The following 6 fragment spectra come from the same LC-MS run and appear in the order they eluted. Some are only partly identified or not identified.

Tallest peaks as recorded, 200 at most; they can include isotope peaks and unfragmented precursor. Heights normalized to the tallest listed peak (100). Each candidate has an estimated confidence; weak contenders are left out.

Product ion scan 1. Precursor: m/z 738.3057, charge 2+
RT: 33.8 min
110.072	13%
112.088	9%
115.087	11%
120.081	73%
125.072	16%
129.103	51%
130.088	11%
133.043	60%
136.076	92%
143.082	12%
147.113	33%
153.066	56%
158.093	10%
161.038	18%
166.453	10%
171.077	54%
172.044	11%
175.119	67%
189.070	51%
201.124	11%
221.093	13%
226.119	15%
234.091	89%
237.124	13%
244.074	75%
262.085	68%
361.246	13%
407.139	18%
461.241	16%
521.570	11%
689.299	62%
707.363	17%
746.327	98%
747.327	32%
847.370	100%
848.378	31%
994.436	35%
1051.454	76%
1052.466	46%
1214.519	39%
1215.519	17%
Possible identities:
#1 C[Carbamidomethyl]TYGFTGPQC[Carbamidomethyl]ER (99%)
Modified residues: carbamidomethylation on C1 and carbamidomethylation on C10 | Monoisotopic mass: 1474.5969 Da | Matched intensity: 72% | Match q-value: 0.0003 | Source protein: Fibrillin-1 (FBN1, P35555) | Position in protein: 168-179
Fragment assignments: imm. F = 120.081; a1 = 133.043; imm. Y = 136.076; y1-NH3 = 158.093; y1 = 175.119; internal-YG = 221.093; internal-PQ = 226.119; a2 = 234.091; b2-H2O = 244.074; b2 = 262.085; b3-H2O = 407.139; y5 = 689.299; y6 = 746.327; y6 13C = 747.327; y7 = 847.370; y7 13C = 848.378; y8 = 994.436; y9 = 1051.454; y9 13C = 1052.466; y10 = 1214.519; y10 13C = 1215.519

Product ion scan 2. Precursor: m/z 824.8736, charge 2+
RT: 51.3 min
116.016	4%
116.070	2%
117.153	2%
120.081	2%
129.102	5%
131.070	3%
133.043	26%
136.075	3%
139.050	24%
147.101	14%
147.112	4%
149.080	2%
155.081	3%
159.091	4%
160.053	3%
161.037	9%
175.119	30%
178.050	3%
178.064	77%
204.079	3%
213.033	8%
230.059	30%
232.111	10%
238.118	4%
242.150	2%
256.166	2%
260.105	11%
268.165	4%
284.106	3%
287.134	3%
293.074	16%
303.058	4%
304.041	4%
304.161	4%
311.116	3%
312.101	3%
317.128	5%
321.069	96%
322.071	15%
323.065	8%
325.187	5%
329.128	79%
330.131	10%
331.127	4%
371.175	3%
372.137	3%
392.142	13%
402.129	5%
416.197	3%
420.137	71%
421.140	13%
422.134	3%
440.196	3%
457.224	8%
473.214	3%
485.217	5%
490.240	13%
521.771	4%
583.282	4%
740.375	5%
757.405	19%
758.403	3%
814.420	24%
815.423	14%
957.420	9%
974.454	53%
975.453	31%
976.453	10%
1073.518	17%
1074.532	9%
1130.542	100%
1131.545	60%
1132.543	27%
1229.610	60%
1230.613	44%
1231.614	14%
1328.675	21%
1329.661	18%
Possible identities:
#1 C[Carbamidomethyl]C[Carbamidomethyl]VVGVC[Carbamidomethyl]GPGLWER (99%)
Modified residues: carbamidomethylation on C1, carbamidomethylation on C2 and carbamidomethylation on C7 | Monoisotopic mass: 1647.7320 Da | Matched intensity: 70% | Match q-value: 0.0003 | Source protein: Extracellular superoxide dismutase [Cu-Zn] (SOD3, P08294) | Position in protein: 207-220
Fragment assignments: a1 = 133.043; internal-GP = 155.081; imm. W = 159.091; y1 = 175.119; internal-C[Carbamidomethyl]V-CO = 232.111; internal-VVG = 256.166; internal-C[Carbamidomethyl]V = 260.105; internal-PGL = 268.165; y2-NH3 = 287.134; a2 = 293.074; b2-H2O = 303.058; y2 = 304.161; internal-GVC[Carbamidomethyl] = 317.128; b2 = 321.069; b2 13C = 322.071; internal-GPGL = 325.187; internal-C[Carbamidomethyl]GPG = 372.137; a3 = 392.142; b3-H2O = 402.129; internal-C[Carbamidomethyl]VVG = 416.197; b3 = 420.137; b3 13C = 421.140; y3-NH3 = 473.214; y3 = 490.240; y6-NH3 = 740.375; y6 = 757.405; y6 13C = 758.403; y7 = 814.420; y7 13C = 815.423; y8-NH3 = 957.420; y8 = 974.454; y8 13C = 975.453; y8 13C2 = 976.453; y9 = 1073.518; y10 = 1130.542; y10 13C = 1131.545; y10 13C2 = 1132.543; y11 = 1229.610; y11 13C = 1230.613; y11 13C2 = 1231.614; y12 = 1328.675

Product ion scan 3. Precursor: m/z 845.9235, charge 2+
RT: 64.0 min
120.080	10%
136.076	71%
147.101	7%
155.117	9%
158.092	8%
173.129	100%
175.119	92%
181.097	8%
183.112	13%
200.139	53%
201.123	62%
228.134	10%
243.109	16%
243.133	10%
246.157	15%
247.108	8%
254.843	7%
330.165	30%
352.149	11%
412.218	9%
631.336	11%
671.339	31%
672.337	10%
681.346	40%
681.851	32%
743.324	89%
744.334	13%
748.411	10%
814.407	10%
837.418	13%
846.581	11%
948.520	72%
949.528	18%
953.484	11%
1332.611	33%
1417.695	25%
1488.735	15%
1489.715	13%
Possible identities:
#1 SLEYLDLSFNQIAR, carrying a sodium ion in place of a proton (+21.982 Da) at an undetermined site (90%)
Source protein: Lumican (LUM, P51884) | Position in protein: 185-198
Fragment assignments: imm. F = 120.080; imm. Y = 136.076; y1-NH3 = 158.092; a2 = 173.129; y1 = 175.119; b2-H2O = 183.112; b2 = 201.123; internal-NQ = 243.109; internal-LE = 243.133; y2 = 246.157; b3 = 330.165; y11^2 = 681.346; y11^2 13C = 681.851; b6 = 743.324; b6 13C = 744.334; y6 = 748.411; precursor-NH3^2 = 837.418; y8 = 948.520; y8 13C = 949.528; b11 = 1332.611

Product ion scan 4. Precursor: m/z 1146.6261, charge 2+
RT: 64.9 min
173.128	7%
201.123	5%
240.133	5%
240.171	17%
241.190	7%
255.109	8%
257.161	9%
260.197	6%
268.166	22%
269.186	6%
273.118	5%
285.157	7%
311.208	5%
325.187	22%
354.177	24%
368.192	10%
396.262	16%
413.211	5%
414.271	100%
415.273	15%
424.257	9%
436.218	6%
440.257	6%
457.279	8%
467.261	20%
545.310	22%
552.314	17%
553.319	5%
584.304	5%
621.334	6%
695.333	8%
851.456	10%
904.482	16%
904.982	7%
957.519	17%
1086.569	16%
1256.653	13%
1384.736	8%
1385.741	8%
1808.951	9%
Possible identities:
#1 TVGGGLPGIGVQGLEGNLQMPGIK (90%)
Modified residues: none | Monoisotopic mass: 2291.2308 Da | Matched intensity: 76% | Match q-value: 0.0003 | Source protein: Neuroblast differentiation-associated protein AHNAK (AHNAK, Q09666) | Position in protein: 5475-5498
Fragment assignments: a2 = 173.128; b2 = 201.123; b3-H2O = 240.133; y2 = 260.197; internal-GLP = 268.166; internal-GVQ = 285.157; internal-GGLP = 325.187; b5-H2O = 354.177; y4-H2O = 396.262; y4 = 414.271; y4 13C = 415.273; internal-PGIGV = 424.257; b6-H2O = 467.261; y5 = 545.310; internal-PGIGVQ = 552.314; internal-PGIGVQ 13C = 553.319; b8-H2O = 621.334; y18^2 = 904.482; y18^2 13C = 904.982; y9 = 957.519; y10 = 1086.569; y12 = 1256.653; y13 = 1384.736; y13 13C = 1385.741

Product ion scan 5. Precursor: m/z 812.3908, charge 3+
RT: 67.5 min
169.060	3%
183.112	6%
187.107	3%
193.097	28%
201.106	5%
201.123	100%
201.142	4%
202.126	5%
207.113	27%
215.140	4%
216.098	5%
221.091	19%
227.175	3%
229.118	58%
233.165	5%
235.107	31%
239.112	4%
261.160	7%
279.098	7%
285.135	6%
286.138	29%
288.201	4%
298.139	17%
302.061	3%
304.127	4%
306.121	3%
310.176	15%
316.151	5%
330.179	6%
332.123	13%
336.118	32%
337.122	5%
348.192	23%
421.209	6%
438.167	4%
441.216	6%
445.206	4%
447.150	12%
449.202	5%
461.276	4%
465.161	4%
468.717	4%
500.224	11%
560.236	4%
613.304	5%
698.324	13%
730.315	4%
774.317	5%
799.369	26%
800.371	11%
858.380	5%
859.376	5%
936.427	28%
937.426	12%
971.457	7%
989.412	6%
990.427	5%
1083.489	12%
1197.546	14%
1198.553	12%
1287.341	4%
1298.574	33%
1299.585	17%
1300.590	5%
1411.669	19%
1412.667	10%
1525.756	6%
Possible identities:
#1 VEGYDISFLITNFHTEQMYK (99%)
Modified residues: none | Monoisotopic mass: 2434.1515 Da | Matched intensity: 85% | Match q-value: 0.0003 | Source protein: Actin-related protein 2/3 complex subunit 4 (ARPC4, P59998) | Position in protein: 109-128
Fragment assignments: internal-GY-CO = 193.097; a2 = 201.123; a2 13C = 202.126; internal-SF-CO = 207.113; internal-IT = 215.140; internal-TN = 216.098; internal-GY = 221.091; internal-LI = 227.175; b2 = 229.118; internal-FL-CO = 233.165; internal-SF = 235.107; internal-HT = 239.112; internal-FL = 261.160; internal-YD = 279.098; internal-FH = 285.135; b3 = 286.138; internal-DIS-H2O = 298.139; y2 = 310.176; internal-DIS = 316.151; internal-ISF-H2O = 330.179; internal-GYD = 336.118; internal-GYD 13C = 337.122; internal-ISF = 348.192; a4 = 421.209; y3 = 441.216; b4 = 449.202; internal-ISFL = 461.276; internal-EGYD = 465.161; y7^2 = 468.717; internal-TNFH = 500.224; y5 = 698.324; y6 = 799.369; y6 13C = 800.371; y7 = 936.427; y7 13C = 937.426; y8 = 1083.489; y9 = 1197.546; y9 13C = 1198.553; y10 = 1298.574; y10 13C = 1299.585; y10 13C2 = 1300.590; y11 = 1411.669; y11 13C = 1412.667

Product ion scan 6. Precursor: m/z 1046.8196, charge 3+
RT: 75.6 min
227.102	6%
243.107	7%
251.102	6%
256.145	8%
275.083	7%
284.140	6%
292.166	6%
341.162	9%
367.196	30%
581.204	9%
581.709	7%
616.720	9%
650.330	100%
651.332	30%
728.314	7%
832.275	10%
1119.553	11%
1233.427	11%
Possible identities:
#1 NC[Carbamidomethyl]DDPETEEAALVAIDYINQNLPWGYK (60%)
#2 something unlisted (40%)
Fragment assignments: internal-PE = 227.102; internal-NQ = 243.107; internal-PW-CO = 256.145; b2 = 275.083; internal-PW = 284.140; y2-H2O = 292.166; internal-PWG = 341.162; y3 = 367.196; y5 = 650.330; y5 13C = 651.332; b7 = 832.275; y9 = 1119.553

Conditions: Species sampled: Homo sapiens. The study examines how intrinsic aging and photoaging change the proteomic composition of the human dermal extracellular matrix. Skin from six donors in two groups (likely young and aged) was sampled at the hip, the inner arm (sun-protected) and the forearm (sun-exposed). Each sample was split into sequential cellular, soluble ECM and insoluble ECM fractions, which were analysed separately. Recorded for this sample: material: skin, forearm (sun-exposed); extract: cellular fraction (NaCl/CHAPS). Enzyme: trypsin. Spectra from LTQ Orbitrap Velos.